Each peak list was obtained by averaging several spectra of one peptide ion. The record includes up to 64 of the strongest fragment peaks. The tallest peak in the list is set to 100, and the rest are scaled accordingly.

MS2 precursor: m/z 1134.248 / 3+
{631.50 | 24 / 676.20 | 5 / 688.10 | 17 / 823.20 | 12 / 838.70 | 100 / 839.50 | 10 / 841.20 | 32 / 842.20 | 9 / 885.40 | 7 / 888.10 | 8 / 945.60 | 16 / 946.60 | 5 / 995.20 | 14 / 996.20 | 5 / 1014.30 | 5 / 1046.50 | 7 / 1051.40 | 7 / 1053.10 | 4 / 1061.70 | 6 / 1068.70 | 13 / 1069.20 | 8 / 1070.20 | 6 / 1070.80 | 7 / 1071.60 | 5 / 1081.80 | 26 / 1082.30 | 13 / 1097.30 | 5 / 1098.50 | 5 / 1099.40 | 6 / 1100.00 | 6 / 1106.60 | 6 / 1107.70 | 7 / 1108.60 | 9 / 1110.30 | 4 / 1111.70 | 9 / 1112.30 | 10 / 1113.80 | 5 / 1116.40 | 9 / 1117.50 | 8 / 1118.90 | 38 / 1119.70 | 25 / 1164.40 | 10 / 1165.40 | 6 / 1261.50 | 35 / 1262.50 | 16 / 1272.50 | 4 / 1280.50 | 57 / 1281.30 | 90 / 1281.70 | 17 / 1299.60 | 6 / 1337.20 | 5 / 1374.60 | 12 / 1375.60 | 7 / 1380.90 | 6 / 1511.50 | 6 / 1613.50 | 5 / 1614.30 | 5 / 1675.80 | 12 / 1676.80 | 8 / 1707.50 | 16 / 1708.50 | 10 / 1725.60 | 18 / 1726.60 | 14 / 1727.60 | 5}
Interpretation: FC[+57.0215]DAFSIPLITFVDVPGFLPGTAQEYGGIIR, highly likely
Modifications: carbamidomethylation on C2; Chemical formula: C160H238N36O44S; Calculated mass: 3399.7213 Da; Intensity explained: 54%; Cleavages seen: 11 of 30; Protein match: Propionyl-CoA carboxylase beta chain, mitochondrial (Pccb, P07633); Organism: Rattus norvegicus; Order taken from the database: F1-F5, P8-L9, I10-T11, P16-F18, P20-R31
Fragment annotation: y16^2+ = 838.70, y24^2+ = 1280.50, b20^2+ or y21^2+ = 1118.90, y12 = 1261.50, b7 = 841.20, y12^2+ = 631.50, b15 = 1725.60, y18^2+ = 945.60, y12 isotope = 1262.50, y19^2+ = 995.20, b15 isotope = 1726.60, y20^2+ = 1068.70, y13 = 1374.60, y16 = 1675.80, b7-18 = 823.20, b10 or y11 = 1164.40, b7 isotope = 842.20, y17^2+ = 888.10, y16 isotope = 1676.80, b9 = 1051.40, y13 isotope = 1375.60, b13 = 1511.50, y26^2+ = 1380.90, y25^2+ = 1337.20

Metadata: Sample source (organism): Rattus norvegicus. Peptide fragmentation: CID. Fragment m/z values are accurate only to about 0.5.